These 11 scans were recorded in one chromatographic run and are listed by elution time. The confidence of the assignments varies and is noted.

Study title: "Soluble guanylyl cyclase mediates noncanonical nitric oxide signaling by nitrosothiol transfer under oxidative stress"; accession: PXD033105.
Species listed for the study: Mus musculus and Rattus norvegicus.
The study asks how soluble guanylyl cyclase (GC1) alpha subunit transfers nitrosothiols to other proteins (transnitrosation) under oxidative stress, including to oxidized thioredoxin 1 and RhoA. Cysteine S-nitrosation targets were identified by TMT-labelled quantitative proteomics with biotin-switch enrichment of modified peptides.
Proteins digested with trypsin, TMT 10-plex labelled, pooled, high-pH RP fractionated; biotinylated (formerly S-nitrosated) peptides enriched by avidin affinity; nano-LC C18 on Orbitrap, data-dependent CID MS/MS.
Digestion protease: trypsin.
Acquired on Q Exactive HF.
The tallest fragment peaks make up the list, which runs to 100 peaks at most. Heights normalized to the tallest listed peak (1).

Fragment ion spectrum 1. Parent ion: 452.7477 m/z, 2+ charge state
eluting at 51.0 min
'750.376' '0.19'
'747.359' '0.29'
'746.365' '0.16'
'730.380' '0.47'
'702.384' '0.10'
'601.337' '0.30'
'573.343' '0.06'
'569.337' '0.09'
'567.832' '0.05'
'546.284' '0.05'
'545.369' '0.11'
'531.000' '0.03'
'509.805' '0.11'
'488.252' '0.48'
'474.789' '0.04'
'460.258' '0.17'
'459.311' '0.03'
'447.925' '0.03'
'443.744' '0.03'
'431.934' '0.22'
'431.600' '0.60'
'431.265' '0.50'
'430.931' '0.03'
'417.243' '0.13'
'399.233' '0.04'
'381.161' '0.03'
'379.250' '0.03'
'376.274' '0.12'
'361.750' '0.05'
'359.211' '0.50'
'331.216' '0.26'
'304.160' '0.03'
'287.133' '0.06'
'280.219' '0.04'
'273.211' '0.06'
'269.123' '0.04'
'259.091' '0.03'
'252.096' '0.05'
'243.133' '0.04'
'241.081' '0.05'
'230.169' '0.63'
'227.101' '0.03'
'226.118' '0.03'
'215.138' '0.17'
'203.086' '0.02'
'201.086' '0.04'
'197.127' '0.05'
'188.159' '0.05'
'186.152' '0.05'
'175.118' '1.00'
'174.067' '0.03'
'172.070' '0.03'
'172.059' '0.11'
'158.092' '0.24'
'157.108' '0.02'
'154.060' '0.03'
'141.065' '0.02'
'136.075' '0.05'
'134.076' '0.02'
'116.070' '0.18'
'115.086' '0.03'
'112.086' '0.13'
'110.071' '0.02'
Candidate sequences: unidentified

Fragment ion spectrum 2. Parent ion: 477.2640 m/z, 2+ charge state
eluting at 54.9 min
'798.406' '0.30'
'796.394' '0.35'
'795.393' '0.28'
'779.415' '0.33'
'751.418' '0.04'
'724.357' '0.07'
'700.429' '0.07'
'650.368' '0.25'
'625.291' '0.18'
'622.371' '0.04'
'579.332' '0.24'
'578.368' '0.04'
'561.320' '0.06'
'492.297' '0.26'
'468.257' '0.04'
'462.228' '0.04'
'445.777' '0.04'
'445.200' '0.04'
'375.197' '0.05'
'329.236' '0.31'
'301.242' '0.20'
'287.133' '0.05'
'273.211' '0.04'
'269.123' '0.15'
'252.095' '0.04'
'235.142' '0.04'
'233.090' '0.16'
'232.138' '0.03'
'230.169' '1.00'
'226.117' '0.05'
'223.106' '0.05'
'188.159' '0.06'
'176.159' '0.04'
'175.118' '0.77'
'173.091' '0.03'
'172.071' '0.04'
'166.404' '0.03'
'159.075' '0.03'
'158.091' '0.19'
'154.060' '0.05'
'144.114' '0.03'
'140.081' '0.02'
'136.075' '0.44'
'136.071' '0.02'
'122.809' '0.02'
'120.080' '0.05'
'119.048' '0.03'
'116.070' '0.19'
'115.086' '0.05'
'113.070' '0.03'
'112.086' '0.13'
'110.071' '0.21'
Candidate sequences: none found

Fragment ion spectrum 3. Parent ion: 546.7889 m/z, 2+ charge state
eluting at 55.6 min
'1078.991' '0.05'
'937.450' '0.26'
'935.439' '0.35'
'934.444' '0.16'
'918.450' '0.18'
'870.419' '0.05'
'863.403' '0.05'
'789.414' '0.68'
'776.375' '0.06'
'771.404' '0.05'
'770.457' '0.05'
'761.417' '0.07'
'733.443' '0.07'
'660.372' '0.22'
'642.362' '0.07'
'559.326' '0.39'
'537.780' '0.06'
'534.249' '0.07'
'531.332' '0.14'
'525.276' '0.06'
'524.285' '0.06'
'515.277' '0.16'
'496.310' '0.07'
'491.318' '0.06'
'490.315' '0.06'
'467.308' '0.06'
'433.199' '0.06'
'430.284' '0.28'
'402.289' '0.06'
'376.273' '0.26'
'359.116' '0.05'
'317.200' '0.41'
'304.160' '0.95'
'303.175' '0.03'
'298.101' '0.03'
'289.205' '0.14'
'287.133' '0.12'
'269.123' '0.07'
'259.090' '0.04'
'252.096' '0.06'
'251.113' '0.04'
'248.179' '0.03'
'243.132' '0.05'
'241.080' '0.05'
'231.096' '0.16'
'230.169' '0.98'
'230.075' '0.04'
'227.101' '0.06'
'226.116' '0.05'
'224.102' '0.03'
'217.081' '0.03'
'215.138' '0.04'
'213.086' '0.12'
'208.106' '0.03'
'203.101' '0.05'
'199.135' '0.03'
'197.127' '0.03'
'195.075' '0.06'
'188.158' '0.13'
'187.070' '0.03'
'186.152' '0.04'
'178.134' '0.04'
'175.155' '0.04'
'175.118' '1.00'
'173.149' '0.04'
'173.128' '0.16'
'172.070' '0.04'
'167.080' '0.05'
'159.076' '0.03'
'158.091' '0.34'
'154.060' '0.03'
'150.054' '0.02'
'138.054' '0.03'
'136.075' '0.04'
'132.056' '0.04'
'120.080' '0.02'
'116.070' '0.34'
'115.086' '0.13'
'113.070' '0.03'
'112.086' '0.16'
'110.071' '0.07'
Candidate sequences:
1) (tmt)-SLETEER (90%)
Annotated peaks: [(112.086, "imm(R-NH3)"), (158.091, "y1-NH3"), (175.118, "y1"), (203.101, "int ET-CO"), (213.086, "int ET-H2O"), (215.138, "int LE-CO"), (230.169, "tag ion"), (231.096, "int ET"), (241.080, "int EE-H2O"), (243.132, "int LE"), (259.090, "int EE"), (287.133, "y2-NH3"), (289.205, "a1"), (304.160, "y2"), (317.200, "b1"), (402.289, "a2"), (430.284, "b2"), (433.199, "y3"), (531.332, "a3"), (534.249, "y4"), (537.780, "precursor-H2O(2+)"), (559.326, "b3"), (642.362, "b4-H2O"), (660.372, "b4"), (761.417, "a5"), (771.404, "b5-H2O"), (776.375, "y6"), (789.414, "b5"), (918.450, "b6")]

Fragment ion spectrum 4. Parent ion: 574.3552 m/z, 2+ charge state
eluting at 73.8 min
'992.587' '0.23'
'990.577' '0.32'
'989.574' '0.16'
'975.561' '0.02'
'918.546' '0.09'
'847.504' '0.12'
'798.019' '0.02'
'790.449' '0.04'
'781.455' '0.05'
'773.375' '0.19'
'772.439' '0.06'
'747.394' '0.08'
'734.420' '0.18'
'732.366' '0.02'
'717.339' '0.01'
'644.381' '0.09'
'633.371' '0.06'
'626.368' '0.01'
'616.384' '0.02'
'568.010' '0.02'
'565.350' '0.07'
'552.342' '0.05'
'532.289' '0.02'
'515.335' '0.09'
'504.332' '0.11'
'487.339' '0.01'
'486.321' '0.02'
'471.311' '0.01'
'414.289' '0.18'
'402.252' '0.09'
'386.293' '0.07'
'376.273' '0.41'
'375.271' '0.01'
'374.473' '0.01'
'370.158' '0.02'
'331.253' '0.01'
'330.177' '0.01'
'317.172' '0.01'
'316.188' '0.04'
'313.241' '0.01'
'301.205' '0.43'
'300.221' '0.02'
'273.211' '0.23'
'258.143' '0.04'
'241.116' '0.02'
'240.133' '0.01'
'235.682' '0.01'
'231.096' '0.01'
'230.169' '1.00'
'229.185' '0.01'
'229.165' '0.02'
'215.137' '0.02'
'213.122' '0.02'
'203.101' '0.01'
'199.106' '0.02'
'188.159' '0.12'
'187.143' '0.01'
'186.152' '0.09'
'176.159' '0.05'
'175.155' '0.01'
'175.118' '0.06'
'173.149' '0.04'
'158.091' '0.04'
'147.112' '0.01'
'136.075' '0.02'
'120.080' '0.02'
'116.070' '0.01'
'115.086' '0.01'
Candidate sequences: unassigned

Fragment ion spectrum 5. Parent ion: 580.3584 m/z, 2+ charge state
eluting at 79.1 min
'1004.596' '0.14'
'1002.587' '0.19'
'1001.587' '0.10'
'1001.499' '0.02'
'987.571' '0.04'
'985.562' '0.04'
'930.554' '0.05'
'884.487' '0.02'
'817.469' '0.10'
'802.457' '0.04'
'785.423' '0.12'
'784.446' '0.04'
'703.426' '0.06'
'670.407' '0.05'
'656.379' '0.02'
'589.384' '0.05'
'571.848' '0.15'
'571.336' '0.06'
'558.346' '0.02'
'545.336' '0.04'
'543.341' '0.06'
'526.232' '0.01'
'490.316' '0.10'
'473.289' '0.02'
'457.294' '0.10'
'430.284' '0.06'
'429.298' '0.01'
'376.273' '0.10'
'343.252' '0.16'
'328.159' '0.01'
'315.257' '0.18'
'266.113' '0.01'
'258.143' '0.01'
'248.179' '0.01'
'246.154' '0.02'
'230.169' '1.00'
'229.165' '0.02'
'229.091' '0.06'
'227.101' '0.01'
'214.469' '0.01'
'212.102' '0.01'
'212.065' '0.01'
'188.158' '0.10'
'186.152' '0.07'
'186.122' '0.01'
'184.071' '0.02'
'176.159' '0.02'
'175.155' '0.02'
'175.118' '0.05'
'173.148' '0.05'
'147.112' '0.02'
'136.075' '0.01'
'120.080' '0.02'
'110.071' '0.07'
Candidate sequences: no reliable match

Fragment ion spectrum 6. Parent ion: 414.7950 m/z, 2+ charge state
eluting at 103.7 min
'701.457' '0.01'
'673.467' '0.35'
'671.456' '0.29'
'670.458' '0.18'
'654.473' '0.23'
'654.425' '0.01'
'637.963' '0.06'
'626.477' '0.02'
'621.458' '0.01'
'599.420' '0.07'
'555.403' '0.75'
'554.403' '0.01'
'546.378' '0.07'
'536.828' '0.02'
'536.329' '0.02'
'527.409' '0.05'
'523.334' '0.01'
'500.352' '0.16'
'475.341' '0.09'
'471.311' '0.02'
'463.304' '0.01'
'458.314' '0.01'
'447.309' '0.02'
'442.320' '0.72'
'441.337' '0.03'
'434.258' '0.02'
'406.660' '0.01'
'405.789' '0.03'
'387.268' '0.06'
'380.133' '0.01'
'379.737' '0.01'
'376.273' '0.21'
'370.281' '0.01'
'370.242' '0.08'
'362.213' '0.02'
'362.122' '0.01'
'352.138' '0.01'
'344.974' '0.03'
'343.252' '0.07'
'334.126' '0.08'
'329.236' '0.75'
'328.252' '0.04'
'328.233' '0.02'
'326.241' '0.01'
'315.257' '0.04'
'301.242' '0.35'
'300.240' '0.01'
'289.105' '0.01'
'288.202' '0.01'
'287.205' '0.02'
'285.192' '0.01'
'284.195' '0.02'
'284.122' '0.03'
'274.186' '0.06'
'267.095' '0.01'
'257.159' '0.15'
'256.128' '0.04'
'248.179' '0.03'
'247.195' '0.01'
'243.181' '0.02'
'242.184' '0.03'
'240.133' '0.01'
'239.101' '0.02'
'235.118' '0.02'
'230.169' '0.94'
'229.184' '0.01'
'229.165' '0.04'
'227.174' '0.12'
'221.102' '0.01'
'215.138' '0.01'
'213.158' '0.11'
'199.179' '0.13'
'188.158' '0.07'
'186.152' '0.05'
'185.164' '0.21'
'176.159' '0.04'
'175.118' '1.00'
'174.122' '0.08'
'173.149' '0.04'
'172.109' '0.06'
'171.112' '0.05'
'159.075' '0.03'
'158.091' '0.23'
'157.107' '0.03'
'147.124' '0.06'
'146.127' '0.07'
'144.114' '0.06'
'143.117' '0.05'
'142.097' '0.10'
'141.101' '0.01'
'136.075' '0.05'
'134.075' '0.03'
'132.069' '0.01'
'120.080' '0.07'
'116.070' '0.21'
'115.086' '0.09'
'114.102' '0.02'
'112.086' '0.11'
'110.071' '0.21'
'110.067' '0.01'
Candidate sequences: no confident match

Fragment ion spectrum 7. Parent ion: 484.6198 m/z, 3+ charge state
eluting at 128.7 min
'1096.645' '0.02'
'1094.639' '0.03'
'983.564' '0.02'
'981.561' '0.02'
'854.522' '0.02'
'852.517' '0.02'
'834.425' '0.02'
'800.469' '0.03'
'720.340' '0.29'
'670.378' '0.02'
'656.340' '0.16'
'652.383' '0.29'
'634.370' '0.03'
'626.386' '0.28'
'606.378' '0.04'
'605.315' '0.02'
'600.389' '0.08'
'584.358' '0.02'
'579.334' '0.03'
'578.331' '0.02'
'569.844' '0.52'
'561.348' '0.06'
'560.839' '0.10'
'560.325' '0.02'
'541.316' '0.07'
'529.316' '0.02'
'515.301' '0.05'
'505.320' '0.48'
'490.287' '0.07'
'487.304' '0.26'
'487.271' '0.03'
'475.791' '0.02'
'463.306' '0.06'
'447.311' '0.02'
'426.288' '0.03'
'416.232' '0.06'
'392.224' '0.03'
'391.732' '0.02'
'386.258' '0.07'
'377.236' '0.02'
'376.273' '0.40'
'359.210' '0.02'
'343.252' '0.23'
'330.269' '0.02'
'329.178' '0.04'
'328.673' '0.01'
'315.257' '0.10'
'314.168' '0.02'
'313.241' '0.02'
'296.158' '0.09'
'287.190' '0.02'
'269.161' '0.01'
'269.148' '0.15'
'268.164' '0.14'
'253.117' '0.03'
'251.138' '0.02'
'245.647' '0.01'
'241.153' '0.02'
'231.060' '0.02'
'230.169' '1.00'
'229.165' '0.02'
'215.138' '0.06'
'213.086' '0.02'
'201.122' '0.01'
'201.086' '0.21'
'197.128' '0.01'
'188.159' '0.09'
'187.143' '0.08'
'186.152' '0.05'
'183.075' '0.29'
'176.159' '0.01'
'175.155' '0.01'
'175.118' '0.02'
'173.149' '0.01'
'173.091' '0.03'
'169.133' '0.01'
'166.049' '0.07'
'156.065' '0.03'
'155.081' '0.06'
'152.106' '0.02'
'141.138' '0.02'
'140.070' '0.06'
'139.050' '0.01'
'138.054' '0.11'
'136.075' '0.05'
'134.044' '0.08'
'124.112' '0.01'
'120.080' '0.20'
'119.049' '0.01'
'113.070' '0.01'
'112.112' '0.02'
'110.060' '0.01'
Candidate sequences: unassigned

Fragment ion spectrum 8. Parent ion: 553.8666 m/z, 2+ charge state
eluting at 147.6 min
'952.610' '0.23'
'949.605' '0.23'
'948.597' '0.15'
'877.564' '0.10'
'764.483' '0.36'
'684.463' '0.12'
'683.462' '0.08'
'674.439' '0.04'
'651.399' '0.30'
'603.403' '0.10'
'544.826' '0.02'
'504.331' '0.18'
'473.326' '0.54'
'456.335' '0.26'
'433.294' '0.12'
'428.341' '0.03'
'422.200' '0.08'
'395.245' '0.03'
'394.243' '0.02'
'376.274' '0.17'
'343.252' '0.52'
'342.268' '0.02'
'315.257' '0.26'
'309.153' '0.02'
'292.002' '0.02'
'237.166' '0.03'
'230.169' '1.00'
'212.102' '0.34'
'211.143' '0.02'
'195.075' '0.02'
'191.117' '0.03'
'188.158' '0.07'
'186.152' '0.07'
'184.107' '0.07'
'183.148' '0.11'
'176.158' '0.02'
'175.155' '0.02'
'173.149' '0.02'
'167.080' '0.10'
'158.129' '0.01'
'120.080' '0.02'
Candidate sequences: unidentified

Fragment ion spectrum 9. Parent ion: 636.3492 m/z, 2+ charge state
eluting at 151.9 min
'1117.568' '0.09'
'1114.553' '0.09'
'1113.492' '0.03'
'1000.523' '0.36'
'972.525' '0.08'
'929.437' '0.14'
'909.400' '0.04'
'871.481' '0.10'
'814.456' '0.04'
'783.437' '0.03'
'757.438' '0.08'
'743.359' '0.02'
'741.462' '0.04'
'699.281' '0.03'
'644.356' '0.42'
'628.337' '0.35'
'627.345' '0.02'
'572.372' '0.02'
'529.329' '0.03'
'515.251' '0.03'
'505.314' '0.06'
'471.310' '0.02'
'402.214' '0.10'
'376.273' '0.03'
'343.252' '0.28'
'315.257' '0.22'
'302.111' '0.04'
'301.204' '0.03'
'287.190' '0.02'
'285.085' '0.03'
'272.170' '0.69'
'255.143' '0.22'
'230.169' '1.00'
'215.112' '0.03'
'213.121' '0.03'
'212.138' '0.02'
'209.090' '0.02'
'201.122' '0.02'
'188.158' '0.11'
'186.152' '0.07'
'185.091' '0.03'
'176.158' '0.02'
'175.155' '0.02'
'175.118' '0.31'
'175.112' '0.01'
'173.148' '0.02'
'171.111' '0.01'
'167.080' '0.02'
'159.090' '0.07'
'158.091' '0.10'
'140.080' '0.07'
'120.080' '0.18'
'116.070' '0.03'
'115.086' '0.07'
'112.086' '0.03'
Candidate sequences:
1) (tmt)-LWPGSETPR (30%)
Annotated peaks: [(112.086, "imm(R-NH3)"), (158.091, "y1-NH3"), (159.090, "imm(W)"), (175.118, "y1"), (230.169, "tag ion"), (255.143, "y2-NH3"), (272.170, "y2"), (315.257, "a1"), (343.252, "b1"), (529.329, "b2"), (627.345, "precursor-H2O(2+)"), (743.359, "y7"), (929.437, "y8"), (972.525, "a7"), (1000.523, "b7")]

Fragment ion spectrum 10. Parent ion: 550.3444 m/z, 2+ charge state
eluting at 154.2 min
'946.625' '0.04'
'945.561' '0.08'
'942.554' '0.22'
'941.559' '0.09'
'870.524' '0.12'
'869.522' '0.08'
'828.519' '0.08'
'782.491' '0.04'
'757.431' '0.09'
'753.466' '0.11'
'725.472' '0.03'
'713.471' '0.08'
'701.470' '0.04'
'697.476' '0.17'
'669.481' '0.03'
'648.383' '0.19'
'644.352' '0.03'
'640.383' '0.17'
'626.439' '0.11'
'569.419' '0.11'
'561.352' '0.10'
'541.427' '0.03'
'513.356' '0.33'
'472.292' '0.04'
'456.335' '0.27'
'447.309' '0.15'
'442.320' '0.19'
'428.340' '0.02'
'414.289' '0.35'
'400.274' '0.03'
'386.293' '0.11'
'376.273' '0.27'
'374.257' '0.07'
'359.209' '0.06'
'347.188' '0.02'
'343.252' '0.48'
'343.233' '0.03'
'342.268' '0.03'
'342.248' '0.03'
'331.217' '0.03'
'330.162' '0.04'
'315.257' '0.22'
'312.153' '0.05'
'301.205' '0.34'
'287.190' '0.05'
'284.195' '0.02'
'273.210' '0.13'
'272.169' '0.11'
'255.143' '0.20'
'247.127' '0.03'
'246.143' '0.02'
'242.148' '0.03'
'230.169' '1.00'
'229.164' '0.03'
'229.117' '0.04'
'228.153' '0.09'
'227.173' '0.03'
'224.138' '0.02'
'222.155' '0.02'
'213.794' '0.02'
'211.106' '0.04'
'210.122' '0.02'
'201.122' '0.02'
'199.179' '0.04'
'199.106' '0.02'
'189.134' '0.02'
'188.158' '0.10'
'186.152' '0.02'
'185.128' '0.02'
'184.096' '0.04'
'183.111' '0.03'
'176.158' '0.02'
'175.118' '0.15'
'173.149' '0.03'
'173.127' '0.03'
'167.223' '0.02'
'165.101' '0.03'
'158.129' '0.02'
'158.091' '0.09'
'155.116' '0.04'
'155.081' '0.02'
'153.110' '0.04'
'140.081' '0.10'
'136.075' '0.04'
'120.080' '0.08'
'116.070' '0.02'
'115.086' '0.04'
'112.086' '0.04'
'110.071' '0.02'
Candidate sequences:
1) (tmt)-LILQMPR (55%)
2) (tmt)-LIIQMPR (10%)
Annotated peaks under the best match: [(112.086, "imm(R-NH3)"), (158.091, "y1-NH3"), (175.118, "y1"), (230.169, "tag ion"), (255.143, "y2-NH3"), (272.169, "y2"), (315.257, "a1"), (343.252, "b1"), (428.340, "a2"), (456.335, "b2"), (541.427, "a3"), (569.419, "b3"), (644.352, "y5"), (669.481, "a4"), (697.476, "b4"), (757.431, "y6"), (828.519, "b5")]

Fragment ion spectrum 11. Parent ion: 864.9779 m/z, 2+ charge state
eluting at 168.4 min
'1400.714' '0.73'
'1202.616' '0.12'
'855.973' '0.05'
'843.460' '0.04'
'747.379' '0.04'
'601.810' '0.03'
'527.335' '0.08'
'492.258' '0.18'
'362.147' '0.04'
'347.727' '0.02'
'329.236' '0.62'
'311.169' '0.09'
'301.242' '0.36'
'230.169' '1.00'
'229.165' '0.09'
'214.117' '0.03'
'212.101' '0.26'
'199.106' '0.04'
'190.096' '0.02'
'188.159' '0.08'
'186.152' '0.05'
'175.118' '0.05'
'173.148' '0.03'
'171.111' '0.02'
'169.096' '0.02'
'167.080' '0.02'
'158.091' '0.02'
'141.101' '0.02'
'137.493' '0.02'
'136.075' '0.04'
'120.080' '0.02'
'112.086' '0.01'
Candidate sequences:
1) (tmt)-VPTREQEVRETR (25%)
Annotated peaks: [(112.086, "imm(R-NH3)"), (158.091, "y1-NH3"), (171.111, "int PT-CO"), (175.118, "y1"), (199.106, "int PT"), (230.169, "tag ion"), (301.242, "a1"), (329.236, "b1"), (527.335, "b3"), (601.810, "y9(2+)"), (855.973, "precursor-H2O(2+)"), (1202.616, "y9"), (1400.714, "y11")]